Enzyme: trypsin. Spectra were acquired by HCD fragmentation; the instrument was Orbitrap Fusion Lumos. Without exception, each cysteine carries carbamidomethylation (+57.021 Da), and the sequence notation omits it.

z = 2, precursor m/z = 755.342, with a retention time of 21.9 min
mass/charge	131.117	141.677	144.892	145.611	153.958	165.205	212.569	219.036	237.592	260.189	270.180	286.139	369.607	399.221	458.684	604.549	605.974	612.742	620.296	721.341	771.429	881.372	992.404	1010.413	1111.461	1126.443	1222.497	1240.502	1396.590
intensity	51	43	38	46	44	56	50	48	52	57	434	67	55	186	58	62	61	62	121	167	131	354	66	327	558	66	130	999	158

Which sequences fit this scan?
IK(+27.99)ETECTSTQER
Chance of being right: 0.85
Also possible: none found

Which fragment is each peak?
270.180 b2 | 286.139 internal K(+27.99)E | 399.221 b3 | 620.296 y5 | 721.341 y6 | 881.372 y7 | 992.404 y8-H2O | 1010.413 y8 | 1111.461 y9 | 1222.497 y10-H2O | 1240.502 y10 | 1396.590 y11

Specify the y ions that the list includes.
y5, y6, y7, y8, y9, y10 and y11.

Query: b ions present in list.
b2 and b3.

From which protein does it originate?
Neutrophilic granule protein (Ngp, O08692), residues 71 to 82.

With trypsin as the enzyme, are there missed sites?
No.